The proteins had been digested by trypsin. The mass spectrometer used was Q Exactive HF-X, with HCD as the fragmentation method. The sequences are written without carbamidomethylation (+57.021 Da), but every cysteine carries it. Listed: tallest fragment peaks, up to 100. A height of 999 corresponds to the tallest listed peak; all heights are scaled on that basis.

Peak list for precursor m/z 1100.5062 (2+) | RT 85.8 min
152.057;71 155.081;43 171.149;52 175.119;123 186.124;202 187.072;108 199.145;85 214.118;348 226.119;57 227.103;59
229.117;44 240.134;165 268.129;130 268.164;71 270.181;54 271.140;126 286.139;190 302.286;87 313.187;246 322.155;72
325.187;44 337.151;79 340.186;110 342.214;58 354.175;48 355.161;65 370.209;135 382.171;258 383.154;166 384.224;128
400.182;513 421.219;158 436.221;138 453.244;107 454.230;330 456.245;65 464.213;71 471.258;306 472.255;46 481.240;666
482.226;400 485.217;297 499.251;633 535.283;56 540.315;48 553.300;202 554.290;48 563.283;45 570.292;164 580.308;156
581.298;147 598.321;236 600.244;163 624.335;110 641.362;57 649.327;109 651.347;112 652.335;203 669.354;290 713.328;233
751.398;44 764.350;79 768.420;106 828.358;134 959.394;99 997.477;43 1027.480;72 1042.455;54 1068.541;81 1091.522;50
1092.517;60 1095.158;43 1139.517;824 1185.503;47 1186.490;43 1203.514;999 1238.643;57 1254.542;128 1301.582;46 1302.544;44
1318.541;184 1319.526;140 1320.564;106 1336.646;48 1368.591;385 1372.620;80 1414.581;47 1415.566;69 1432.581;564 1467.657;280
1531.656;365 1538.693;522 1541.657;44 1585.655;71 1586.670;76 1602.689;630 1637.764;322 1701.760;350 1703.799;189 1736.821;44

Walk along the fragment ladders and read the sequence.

The 2+ precursor ion, m/z 1100.5062, has neutral mass 2198.998 Da.

For the y series, read from the C-terminus and start from water plus a proton (19.018):
y1 175.119: +156.101 = R
y2 322.155: +147.036 = M(+15.99)
y3 485.217: +163.062 = Y
y4 600.244: +115.027 = D
y5 713.328: +113.084 = L/I
y6 828.358: +115.030 = D
y7 959.394: +131.036 = M
y9 1203.514: +244.120 = a mass that would fit F + P, or L/I + M
y10 1318.541: +115.027 = D
y11 1432.581: +114.040 = N
y12 1531.656: +99.075 = V
y13 1602.689: +71.033 = A
y14 1701.760: +99.071 = V
Intact peptide (MH+) less the final y ion: 498.25 = a stretch of undetermined residues

Beginning at a proton (1.007), read the b ions from the N-terminus:
b(n) 187.072: +186.065 = a mass that would fit W, or A + D, or E + G
b(n) 286.139: +99.067 = V
b(n) 400.182: +114.043 = N
b(n) 499.251: +99.069 = V
b(n) 598.321: +99.070 = V
b(n) 669.354: +71.033 = A
b(n) 768.420: +99.066 = V

Combined: {186.065}VNVVAVND{244.120}MDLDYM[Oxidation]R. These steps give only the mass of each gap. Read L as L or I.

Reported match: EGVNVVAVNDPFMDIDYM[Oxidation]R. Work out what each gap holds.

EG weighs 186.064, for the gap of 186.065.
PF weighs 244.121, for the gap of 244.120.
The peptide's calculated mass is 2198.998 Da.

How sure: confident, 99%
Matched peaks: 175.119 is y(1) | 322.155 is y(2) | 485.217 is y(3) | 600.244 is y(4) | 713.328 is y(5) | 828.358 is y(6) | 959.394 is y(7) | 1203.514 is y(9) | 1318.541 is y(10) | 1432.581 is y(11) | 1531.656 is y(12) | 1602.689 is y(13) | 1701.760 is y(14) | 187.072 is b(2) | 286.139 is b(3) | 400.182 is b(4) | 499.251 is b(5) | 598.321 is b(6) | 669.354 is b(7) | 768.420 is b(8) | 421.219 is y(3)-CH4SO | 649.327 is y(5)-CH4SO | 1139.517 is y(9)-CH4SO | 1185.503 is y(9)-H2O | 1186.490 is y(9)-NH3 | 1254.542 is y(10)-CH4SO | 1368.591 is y(11)-CH4SO | 1414.581 is y(11)-H2O | 1415.566 is y(11)-NH3 | 1467.657 is y(12)-CH4SO | 1538.693 is y(13)-CH4SO | 1585.655 is y(13)-NH3 | 1637.764 is y(14)-CH4SO | 1736.821 is y(15)-CH4SO | 1027.480 is y(18)-NH3++ | 268.129 is b(3)-H2O | 382.171 is b(4)-H2O | 383.154 is b(4)-NH3 | 481.240 is b(5)-H2O | 482.226 is b(5)-NH3 | 580.308 is b(6)-H2O | 581.298 is b(6)-NH3 | 651.347 is b(7)-H2O | 652.335 is b(7)-NH3 | 751.398 is b(8)-NH3 | 471.258 is a(5) | 641.362 is a(7) | 171.149 is VV-CO internal | 186.124 is VN-CO internal | 199.145 is VV internal | 214.118 is VN internal | 229.117 is DI internal | 270.181 is VVA internal | 271.140 is GVN internal | 313.187 is VNV internal | 370.209 is GVNV internal | 384.224 is NVVA internal | 1586.670 is y(13)-NH3 M+1